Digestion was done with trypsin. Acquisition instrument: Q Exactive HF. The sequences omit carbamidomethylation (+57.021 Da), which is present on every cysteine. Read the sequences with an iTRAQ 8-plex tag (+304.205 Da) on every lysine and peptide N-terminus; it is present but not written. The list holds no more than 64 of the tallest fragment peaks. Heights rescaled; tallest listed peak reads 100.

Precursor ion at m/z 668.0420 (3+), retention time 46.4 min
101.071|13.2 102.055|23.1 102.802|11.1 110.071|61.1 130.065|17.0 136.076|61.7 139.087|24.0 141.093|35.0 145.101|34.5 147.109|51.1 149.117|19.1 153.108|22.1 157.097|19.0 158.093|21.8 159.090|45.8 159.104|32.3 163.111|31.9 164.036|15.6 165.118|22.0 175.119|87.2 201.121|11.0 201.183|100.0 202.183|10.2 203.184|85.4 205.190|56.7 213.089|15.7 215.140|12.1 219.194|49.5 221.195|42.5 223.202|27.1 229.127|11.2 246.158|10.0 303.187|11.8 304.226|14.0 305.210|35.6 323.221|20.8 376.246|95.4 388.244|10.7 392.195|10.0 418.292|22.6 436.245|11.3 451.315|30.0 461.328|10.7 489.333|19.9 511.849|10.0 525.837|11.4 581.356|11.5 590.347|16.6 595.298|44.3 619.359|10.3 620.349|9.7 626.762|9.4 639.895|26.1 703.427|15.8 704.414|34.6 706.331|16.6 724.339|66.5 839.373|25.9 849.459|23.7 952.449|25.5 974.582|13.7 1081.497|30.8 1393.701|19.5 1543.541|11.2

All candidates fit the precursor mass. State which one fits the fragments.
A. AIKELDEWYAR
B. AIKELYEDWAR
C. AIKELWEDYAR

Answer: A

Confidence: 99%
Matched peaks: 376.25 b1; 175.12 y1; 724.34 y5; 136.08 immonium Y; 159.09 immonium W; 595.30 y4; 305.21 cleaved tag; 704.41 b7++; 1081.50 y8; 639.90 b6++; 839.37 y6; 952.45 y7; 102.06 immonium E; 158.09 y1-NH3; 489.33 b2; 706.33 y5-H2O; 525.84 b4++; 229.13 y2-NH3; 461.33 b3++; 246.16 y2; 392.20 y3-NH3